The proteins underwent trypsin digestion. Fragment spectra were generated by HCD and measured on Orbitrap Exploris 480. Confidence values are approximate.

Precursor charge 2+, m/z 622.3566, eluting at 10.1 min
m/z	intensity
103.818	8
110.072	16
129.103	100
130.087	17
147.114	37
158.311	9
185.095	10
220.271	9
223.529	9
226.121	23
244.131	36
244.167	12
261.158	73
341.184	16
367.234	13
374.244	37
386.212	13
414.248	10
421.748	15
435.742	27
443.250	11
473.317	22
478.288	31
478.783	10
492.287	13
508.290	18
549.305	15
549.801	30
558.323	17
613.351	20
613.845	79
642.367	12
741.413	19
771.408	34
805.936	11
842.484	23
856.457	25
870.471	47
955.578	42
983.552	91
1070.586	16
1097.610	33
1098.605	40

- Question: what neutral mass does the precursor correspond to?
  The value is 1242.699 Da, the product of (m/z − 1.00728) and 2.

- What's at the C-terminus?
  Lysine, written K.

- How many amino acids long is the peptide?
  It has 10 residues.

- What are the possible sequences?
  REKVEEVLNK
Posterior probability: 99%
Other possibilities: none found

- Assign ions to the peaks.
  [(129.103, "y1-H2O"), (130.087, "y1-NH3"), (147.114, "y1"), (244.131, "y2-NH3"), (261.158, "y2"), (374.244, "y3"), (386.212, "b6²⁺"), (414.248, "b3"), (435.742, "b7²⁺"), (473.317, "y4"), (492.287, "b8²⁺"), (549.305, "b9²⁺"), (613.351, "parent-H2O²⁺"), (613.845, "parent-NH3²⁺"), (642.367, "b5"), (771.408, "b6"), (842.484, "a7"), (870.471, "b7"), (983.552, "b8"), (1070.586, "y9-NH3"), (1097.610, "b9"), (1098.605, "b9 13C")]

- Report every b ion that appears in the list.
  b3, b5, b6, b7, b8 and b9.

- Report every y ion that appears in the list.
  y1, y2, y3 and y4.

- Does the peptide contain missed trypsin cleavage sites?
  Missed cleavage count: 2; located after R1 and K3.

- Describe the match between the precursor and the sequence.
  Compared with the calculated m/z (622.3539), the error amounts to +4.4 ppm.